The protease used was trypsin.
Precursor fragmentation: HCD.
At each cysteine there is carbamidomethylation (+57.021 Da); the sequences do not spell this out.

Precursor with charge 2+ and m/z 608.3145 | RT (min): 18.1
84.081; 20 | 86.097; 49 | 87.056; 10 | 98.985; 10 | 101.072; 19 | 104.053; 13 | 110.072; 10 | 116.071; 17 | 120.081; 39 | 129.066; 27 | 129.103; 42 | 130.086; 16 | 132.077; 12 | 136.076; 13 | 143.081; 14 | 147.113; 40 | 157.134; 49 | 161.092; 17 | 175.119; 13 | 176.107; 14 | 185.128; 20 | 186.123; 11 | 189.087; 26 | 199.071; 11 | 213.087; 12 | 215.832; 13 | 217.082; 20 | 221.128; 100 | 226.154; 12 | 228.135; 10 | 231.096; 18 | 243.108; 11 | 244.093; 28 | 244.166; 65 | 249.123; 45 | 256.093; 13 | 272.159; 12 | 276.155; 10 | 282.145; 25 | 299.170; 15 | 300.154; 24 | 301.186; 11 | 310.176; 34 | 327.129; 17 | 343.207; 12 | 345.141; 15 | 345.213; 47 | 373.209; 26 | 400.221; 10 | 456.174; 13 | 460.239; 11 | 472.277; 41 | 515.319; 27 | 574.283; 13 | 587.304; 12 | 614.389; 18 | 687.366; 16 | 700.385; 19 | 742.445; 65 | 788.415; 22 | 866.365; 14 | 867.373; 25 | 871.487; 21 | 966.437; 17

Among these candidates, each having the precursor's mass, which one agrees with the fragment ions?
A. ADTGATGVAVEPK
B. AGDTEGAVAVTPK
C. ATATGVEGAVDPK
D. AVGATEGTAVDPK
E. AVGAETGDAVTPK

B.

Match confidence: 0.99
Annotation:
- 84.081: K-17 immonium
- 101.072: a2
- 129.066: b2
- 129.103: y1-18
- 130.086: y1-17
- 147.113: y1
- 226.154: y2-18
- 228.135: internal GAV
- 244.093: b3
- 244.166: y2
- 272.159: internal AVT
- 299.170: internal GAVA
- 327.129: b4-18
- 345.141: b4
- 345.213: y3
- 456.174: b5-18
- 515.319: y5
- 614.389: y6
- 742.445: y8
- 871.487: y9